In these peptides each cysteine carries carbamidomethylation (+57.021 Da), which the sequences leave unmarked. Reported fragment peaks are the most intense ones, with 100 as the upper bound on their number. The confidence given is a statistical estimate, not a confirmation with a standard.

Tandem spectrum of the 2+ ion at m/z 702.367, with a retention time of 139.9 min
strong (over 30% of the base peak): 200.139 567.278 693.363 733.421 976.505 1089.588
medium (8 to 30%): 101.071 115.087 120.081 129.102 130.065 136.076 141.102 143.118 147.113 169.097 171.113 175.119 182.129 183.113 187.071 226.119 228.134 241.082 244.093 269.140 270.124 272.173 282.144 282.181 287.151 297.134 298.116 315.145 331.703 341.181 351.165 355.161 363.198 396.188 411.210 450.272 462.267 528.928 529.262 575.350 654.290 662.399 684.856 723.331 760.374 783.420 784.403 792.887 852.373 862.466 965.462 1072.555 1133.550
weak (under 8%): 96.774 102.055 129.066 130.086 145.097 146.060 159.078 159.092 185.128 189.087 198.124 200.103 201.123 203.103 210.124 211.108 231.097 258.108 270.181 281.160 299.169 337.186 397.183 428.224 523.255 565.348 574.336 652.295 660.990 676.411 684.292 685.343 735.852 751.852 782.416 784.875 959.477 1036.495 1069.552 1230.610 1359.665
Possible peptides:
1. QWLNEGTIVSTR	near certain, 99%
Modifications: none; Chemical formula: C61H98N18O20; Theoretical neutral mass: 1402.7205 Da; Matched intensity: 33%; Neutral mass: 1402.719 Da; Residues the ladder does not order: Q1-W2, G6-T7, S10-T11
Ion assignments: 101.071 is a1, 102.055 is immonium E, 159.092 is immonium W, 175.119 is y1, 287.151 is a2, 297.134 is b2-H2O, 298.116 is b2-NH3, 315.145 is b2, 363.198 is y3, 462.267 is y4, 575.350 is y5, 654.290 is b5-NH3, 693.363 is prec-H2O 2+, 733.421 is y7, 862.466 is y8, 959.477 is y9-NH3, 976.505 is y9, 1072.555 is y10-NH3, 1089.588 is y10

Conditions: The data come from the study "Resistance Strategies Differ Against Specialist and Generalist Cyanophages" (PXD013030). The digestion used trypsin. The instrument was Q Exactive, and the fragmentation method was HCD.